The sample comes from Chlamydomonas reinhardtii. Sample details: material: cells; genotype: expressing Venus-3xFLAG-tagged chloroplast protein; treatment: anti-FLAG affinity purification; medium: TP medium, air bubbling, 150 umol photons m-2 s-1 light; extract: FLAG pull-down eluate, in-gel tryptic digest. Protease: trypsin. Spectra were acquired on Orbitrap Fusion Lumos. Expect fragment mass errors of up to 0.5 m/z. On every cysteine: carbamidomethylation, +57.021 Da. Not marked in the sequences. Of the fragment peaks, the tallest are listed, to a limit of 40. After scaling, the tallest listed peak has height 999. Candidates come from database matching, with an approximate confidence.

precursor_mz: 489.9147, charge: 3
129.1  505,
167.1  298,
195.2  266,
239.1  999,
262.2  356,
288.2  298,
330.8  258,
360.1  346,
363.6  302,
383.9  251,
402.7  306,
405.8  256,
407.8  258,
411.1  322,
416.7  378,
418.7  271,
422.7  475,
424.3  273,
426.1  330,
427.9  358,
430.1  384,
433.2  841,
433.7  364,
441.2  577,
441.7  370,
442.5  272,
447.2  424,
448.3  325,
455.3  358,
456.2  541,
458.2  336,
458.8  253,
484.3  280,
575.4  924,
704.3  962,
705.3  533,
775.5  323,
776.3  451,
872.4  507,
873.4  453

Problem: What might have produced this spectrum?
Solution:
1. THTKQPAEGQQSR - 99%

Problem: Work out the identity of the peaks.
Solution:
* 239.1 = b2
* 704.3 = y6
* 575.4 = y5
* 705.3 = y6 isotope
* 872.4 = y8
* 447.2 = b8++
* 262.2 = y2
* 775.5 = y7
* 288.2 = y5++
* 484.3 = p-H2O+++